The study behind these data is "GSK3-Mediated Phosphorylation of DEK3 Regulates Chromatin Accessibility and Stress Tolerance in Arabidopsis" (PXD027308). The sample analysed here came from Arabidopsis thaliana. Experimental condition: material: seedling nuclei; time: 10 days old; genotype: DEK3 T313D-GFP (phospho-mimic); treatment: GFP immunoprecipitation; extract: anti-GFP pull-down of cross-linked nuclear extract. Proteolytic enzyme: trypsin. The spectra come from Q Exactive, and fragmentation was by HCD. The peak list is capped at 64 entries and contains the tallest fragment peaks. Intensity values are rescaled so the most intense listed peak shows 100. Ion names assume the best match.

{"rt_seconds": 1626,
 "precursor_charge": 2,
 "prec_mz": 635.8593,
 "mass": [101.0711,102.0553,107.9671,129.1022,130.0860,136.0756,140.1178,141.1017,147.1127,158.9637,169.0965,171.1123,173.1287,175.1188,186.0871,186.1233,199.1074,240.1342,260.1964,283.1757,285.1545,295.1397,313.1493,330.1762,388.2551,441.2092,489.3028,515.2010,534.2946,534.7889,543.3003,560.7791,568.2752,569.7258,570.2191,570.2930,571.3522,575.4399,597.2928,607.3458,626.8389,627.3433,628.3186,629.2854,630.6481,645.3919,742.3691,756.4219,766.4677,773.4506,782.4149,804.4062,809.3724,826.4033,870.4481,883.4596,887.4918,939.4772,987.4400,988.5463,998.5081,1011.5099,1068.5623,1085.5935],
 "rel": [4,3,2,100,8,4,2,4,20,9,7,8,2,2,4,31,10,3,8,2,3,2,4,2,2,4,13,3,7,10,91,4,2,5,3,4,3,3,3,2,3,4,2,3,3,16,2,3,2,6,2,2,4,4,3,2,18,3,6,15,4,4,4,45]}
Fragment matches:
129.1022  y1-H2O+
543.3003  y10++
1085.5935  y10+
186.1233  b2+
147.1127  y1+
887.4918  y8+
645.3919  y6+
988.5463  y9+
489.3028  y4+
199.1074  internal PT
534.7889  y10-NH3++
260.1964  y2+
130.0860  y1-NH3+
171.1123  internal PT-CO
534.2946  y10-H2O++
169.0965  b2-NH3+
773.4506  y7+
627.3433  prec-NH3++
441.2092  internal PTNQ
313.1493  internal PTN
186.0871  internal QG
101.0711  imm. Q
1068.5623  y10-NH3+
285.1545  internal QGV
756.4219  y7-NH3+
883.4596  b9+
607.3458  y11++
283.1757  b3+
295.1397  internal PTN-H2O
388.2551  y3+
782.4149  b8+
Putative IDs: {"GKPTNQGVTQLK": 0.99}
PTMs: none
Theoretical neutral mass: 1269.7041 Da
Share of listed intensity explained: 81%
Observed mass: 1269.704 Da